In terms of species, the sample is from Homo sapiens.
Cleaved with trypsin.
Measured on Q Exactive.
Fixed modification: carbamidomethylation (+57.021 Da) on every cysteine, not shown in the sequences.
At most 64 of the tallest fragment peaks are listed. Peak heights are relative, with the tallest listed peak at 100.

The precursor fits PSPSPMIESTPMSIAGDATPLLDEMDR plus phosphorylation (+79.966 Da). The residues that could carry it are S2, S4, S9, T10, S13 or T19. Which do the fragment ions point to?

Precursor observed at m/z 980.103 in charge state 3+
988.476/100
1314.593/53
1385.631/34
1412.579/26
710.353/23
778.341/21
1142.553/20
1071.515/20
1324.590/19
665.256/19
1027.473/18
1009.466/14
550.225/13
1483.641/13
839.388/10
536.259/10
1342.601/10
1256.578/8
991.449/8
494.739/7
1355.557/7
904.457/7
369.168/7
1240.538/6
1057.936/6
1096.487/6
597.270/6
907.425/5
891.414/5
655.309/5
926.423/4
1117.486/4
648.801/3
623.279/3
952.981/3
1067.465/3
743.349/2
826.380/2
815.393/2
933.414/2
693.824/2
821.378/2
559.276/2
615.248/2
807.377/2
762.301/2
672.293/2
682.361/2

The location is T19: PSPSPMIESTPMSIAGDAT(+79.97)PLLDEMDR. It is T19, and not S13, that fits b13+ at 1342.601, y11+ at 1355.557 and y12+ at 1412.579. b10+ at 1027.473, b13+ at 1342.601 and y12+ at 1412.579 can be matched with the modification on T19, but not with it on T10. ion(s): b10+ at 1027.473, b13+ at 1342.601 and y12+ at 1412.579 | fits: T19 | does not fit: S9.

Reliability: very strong
Fragment ions: y8++ (494.739) | y9-H3PO4++ (536.259) | y4+ (550.225) | b6+ (597.270) | int. PSPMIE (655.309) | y5+ (665.256) | a7+ (682.361) | b7+ (710.353) | y6+ (778.341) | b8-H2O+ (821.378) | b8+ (839.388) | y7+ (891.414) | y17-H3PO4++ (907.425) | b9+ (926.423) | y8+ (988.476) | b10-H2O+ (1009.466) | b10+ (1027.473) | y9-H3PO4+ (1071.515) | y10-H3PO4+ (1142.553) | y10+ (1240.538) | y12-H3PO4+ (1314.593) | b13-H2O+ (1324.590) | b13+ (1342.601) | y11+ (1355.557) | y13-H3PO4+ (1385.631) | y12+ (1412.579)